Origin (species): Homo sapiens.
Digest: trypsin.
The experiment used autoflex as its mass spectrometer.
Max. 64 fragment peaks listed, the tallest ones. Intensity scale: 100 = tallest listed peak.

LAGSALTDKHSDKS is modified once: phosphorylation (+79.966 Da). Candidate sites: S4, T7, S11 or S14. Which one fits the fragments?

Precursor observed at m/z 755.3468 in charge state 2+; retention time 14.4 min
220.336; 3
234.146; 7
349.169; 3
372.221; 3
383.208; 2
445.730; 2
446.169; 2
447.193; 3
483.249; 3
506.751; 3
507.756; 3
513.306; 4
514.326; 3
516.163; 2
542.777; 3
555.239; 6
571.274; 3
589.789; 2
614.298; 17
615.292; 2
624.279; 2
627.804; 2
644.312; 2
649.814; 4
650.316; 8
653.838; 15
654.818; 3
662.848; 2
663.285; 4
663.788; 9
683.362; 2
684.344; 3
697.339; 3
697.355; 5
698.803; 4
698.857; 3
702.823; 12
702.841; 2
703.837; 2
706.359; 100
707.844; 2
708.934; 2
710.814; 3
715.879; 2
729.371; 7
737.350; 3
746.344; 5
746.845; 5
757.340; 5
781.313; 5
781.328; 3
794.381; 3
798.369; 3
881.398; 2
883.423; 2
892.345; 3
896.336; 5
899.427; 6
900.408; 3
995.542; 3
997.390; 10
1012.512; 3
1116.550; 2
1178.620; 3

Answer: S11 (LAGSALTDKHS[+79.9663]DKS). Agreement with y2 at 234.146, y3 at 349.169 and b13^2 at 702.823 is found for S11 but not for S14. b8 at 729.371, y6 at 781.313 and y7 at 896.336 can be matched with the modification on S11, but not with it on T7. The ions b8 at 729.371, y7 at 896.336 and y8 at 997.390 fit S11 and not S4.

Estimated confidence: very strong, 99%
Peak identities: y2 = 234.146; y3 = 349.169; y4 = 516.163; y6 = 781.313; y7 = 896.336; y8 = 997.390; y12^2 = 663.285; y13^2 = 698.803; b8 = 729.371; b13^2 = 702.823; y7-H3PO4 = 798.369; y9-H3PO4^2 = 506.751; y12-H3PO4^2 = 614.298; y13-H3PO4^2 = 649.814; b12-H3PO4^2 = 589.789; b13-H3PO4^2 = 653.838; prec-H3PO4^2 = 706.359; prec-H2O^2 = 746.344; prec-H2O^2+i = 746.845